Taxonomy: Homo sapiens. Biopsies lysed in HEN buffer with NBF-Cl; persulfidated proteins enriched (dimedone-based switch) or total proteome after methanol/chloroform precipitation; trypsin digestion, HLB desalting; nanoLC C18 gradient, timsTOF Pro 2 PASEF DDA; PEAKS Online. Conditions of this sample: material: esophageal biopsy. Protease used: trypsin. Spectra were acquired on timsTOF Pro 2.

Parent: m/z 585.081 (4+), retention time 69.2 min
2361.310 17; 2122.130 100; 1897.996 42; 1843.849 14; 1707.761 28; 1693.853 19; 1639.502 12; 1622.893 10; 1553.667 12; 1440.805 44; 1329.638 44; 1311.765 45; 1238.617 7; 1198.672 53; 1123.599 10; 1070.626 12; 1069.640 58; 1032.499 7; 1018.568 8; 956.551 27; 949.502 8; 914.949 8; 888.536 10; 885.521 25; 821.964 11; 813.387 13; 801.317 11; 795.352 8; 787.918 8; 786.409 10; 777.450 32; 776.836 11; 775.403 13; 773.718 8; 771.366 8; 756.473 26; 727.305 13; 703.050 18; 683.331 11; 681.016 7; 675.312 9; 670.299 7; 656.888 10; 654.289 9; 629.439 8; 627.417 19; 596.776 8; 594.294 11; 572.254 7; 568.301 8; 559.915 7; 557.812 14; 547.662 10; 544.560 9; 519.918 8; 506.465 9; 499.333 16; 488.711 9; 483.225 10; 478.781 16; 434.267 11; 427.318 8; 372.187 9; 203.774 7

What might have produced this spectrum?
1) TLPQQESLEIELAEEKPVKR, strong, 90%

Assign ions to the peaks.
y4 499.333 | y6 +EK 756.473 | y7 +E 885.521 | y8 +A 956.551 | y8++ 478.781 | y9 +L 1069.640 | y10 +E 1198.672 | y11 +I 1311.765 | y12 +E 1440.805 | y13++ +L 777.450 | y16 +QES 1897.996 | y16++ 949.502 | b5 568.301 | y14-H2O 1622.893 | PQQESL internal 683.331